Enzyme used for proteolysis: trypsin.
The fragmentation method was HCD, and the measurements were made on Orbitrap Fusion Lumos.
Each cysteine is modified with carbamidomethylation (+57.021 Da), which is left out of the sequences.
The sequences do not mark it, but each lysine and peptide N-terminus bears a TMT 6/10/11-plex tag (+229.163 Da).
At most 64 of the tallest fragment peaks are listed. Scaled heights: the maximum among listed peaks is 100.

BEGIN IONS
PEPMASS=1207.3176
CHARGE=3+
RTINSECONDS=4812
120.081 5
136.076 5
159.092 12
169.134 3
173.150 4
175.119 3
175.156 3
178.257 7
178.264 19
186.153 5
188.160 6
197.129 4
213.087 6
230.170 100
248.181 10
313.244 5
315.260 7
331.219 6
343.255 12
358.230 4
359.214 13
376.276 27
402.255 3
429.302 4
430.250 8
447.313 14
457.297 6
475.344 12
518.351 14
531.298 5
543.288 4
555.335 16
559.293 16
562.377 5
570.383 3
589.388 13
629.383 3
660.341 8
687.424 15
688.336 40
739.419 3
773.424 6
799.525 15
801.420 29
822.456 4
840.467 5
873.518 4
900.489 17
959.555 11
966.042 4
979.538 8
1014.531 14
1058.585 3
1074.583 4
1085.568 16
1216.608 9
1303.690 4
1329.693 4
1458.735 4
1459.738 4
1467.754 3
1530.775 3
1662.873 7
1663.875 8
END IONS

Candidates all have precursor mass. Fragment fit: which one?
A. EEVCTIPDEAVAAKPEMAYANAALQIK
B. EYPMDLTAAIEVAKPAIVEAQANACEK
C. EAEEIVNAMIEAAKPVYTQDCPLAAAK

It is C, EAEEIVNAMIEAAKPVYTQDCPLAAAK. Matched b and y ions by option: 2 for A, 2 for B and 22 for C.

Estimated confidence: firm
Identified fragments: [(230.170, "cleaved tag"), (688.336, "b4"), (801.420, "b5"), (376.276, "y1"), (900.489, "b6"), (559.293, "b3"), (1085.568, "b8"), (799.525, "y6"), (1014.531, "b7"), (447.313, "y2"), (518.351, "y3"), (589.388, "y4"), (359.214, "b1"), (959.555, "y7"), (1216.608, "b9"), (660.341, "a4"), (979.538, "b14 2+"), (430.250, "b2"), (1663.875, "y13 isotope"), (1662.873, "y13"), (773.424, "a5"), (331.219, "a1"), (136.076, "imm Y"), (531.298, "a3"), (429.302, "y2-H2O"), (1459.738, "b22 2+"), (1458.735, "b11"), (1074.583, "y8"), (1329.693, "b10"), (1303.690, "y10"), (197.129, "PV internal"), (169.134, "PV-CO internal"), (629.383, "EAAK internal"), (402.255, "a2")]